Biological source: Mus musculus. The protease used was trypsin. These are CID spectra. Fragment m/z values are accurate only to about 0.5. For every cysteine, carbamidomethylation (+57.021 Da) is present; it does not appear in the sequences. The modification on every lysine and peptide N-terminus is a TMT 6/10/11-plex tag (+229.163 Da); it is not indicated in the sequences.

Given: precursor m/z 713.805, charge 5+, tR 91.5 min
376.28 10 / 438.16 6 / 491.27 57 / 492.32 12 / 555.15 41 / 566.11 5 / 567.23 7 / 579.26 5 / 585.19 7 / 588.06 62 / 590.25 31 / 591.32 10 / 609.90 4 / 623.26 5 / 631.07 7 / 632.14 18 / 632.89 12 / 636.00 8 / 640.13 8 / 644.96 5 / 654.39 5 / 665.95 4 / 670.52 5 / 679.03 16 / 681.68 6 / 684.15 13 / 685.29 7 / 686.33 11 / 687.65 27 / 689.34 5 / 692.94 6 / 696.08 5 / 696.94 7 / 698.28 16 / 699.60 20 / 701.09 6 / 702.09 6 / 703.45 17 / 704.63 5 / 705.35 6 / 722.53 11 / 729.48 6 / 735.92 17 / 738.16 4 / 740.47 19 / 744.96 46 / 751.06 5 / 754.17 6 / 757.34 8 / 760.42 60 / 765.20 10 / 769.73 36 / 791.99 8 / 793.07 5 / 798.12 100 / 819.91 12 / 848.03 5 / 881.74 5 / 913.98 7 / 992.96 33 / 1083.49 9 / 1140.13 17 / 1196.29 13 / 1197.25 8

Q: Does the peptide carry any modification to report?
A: No, none to report.

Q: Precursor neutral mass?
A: By the relation M = (m/z − 1.00728) × 5, M is 3563.989 Da.

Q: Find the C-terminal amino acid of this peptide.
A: Lysine [K].

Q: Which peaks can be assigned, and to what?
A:
376.28: y1 +K
491.27: y2 +D
590.25: y3 +V
588.06: y8²⁺
729.48: y11²⁺ +GIL
819.91: y20³⁺
698.28: b4
913.98: b14²⁺
1083.49: b18²⁺
1140.13: b19²⁺ +I
1196.29: b20²⁺ +L
492.32: y2 isotope
591.32: y3 isotope

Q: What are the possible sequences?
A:
1) LVQQPQNASTFINRPALGILPPENFVDK, 99%

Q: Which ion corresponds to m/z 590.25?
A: The peak at m/z 590.25 is the ion y3, which here means the last 3 residues (VDK), charge 1+.

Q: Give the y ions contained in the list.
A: y1, y2, y3, y8, y11 and y20.